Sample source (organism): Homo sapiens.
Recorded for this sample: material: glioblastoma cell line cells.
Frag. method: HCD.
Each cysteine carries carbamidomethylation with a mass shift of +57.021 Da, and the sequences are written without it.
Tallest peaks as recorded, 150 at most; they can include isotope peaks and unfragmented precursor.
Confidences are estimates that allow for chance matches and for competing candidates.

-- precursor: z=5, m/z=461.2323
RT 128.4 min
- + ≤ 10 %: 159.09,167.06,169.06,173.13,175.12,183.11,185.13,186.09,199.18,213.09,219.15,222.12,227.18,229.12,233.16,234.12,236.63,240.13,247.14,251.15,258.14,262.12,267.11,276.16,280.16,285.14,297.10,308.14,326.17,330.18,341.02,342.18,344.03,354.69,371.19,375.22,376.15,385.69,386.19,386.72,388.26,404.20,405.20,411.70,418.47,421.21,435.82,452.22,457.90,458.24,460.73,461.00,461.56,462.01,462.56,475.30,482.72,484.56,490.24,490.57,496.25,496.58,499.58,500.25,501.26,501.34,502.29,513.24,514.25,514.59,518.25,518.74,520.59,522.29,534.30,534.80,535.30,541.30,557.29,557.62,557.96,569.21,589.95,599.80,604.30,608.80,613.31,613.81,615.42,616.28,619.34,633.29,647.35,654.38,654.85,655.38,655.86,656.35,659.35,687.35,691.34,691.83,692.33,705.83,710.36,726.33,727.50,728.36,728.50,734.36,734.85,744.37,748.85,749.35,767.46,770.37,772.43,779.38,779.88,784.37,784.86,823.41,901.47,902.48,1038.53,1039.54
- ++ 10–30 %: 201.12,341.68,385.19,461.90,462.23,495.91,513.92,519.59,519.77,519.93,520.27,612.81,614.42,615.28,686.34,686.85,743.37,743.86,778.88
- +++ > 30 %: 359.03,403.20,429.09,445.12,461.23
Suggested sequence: EKYPDLANFWHELHFVEK
Conf.: very high
Modified residues: none
Intensity explained: 40%
Organism: Homo sapiens
Precursor neutral mass: 2301.125 Da
Order not fixed by the main ion series: E1-K2, P4-D5, F15-V16, E17-K18
Assignments:
imm(W)	159.09
b2-18	240.13
b2	258.14
y2	276.16
b5-18(2+)	308.14
int PDL	326.17
y5(2+)	330.18
int YPD	376.15
y6(2+)	386.72
b3-18	403.20
b3-18 13C	404.20
b3-18 13C2	405.20
b3	421.21
y10(3+)	457.90
y10(3+) 13C	458.24
prec(5+)	461.23
y11(3+)	495.91
y11(3+) 13C	496.25
y11(3+) 13C2	496.58
b4-18	500.25
b4-18 13C	501.26
int HFVE	513.24
y12(3+)	519.59
y8(2+)	519.77
y12(3+) 13C	519.93
y8(2+) 13C	520.27
y4	522.29
y13(3+)	557.29
y13(3+) 13C	557.62
y13(3+) 13C2	557.96
y9-17(2+)	604.30
y9(2+)	612.81
b5-18	615.28
b5-18 13C	616.28
b5	633.29
y5	659.35
y10(2+)	686.34
y10(2+) 13C	686.85
y10(2+) 13C2	687.35
b6-18	728.36
y11-18(2+)	734.36
y11-17(2+)	734.85
y11(2+)	743.37
y11(2+) 13C	743.86
y11(2+) 13C2	744.37
y12-17(2+)	770.37
y6	772.43
y12(2+)	778.88
y12(2+) 13C	779.38
y12(2+) 13C2	779.88
y7	901.47
y8	1038.53
y8 13C	1039.54